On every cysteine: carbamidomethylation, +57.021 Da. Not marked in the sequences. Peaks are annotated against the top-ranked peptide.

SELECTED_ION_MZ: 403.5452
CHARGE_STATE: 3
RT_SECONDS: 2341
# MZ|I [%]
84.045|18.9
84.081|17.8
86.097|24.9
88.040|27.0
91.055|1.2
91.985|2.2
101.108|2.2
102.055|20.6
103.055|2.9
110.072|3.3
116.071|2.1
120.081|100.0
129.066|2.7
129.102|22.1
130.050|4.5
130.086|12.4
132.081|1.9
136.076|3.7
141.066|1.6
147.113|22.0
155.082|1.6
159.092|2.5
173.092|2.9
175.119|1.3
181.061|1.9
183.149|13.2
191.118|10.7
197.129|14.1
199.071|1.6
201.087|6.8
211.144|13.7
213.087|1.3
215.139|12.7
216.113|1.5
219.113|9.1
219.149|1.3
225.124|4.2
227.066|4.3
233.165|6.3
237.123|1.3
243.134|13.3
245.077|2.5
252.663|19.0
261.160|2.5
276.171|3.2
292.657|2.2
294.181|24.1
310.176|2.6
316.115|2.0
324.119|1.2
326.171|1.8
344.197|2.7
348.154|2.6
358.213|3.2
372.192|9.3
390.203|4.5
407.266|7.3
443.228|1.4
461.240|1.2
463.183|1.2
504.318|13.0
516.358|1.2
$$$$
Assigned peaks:
ion	m/z
y1	147.113
y2	294.181
y3	407.266
y4	504.318
y4++	252.663
y5++	310.176
b2	243.134
b3	390.203
b4	461.240
y1-H2O	129.102
y1-NH3	130.086
y2-H2O	276.171
b2-H2O	225.124
b3-H2O	372.192
b4-H2O	443.228
a1	102.055
a2	215.139
internal AE-CO	173.092
internal PL-CO	183.149
internal FA-CO	191.118
internal AE	201.087
internal PL	211.144
internal DP	213.087
internal FA	219.113
internal ED-H2O	227.066
internal LF-CO	233.165
internal ED	245.077
internal LF	261.160
internal AED	316.115
internal DPL	326.171
internal FAE	348.154
internal PLF	358.213
internal FAED	463.183
imm. E-H2O	84.045
imm. K-NH3	84.081
imm. L/I	86.097
imm. D	88.040
imm. K	101.108
imm. F	120.081
Candidate: ELFAEDPLFK
Reliability: almost certain
Also possible: nothing close
Mods: none; Monoisotopic mass: 1207.6125 Da; Precursor error: +1.1 ppm; Matched intensity: 89%; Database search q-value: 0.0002

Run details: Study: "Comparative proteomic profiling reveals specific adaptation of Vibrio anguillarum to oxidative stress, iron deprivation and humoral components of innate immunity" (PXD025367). Sample conditions: organism: Vibrio anguillarum. The digest was prepared with trypsin. MS/MS on Q Exactive, fragmentation by HCD.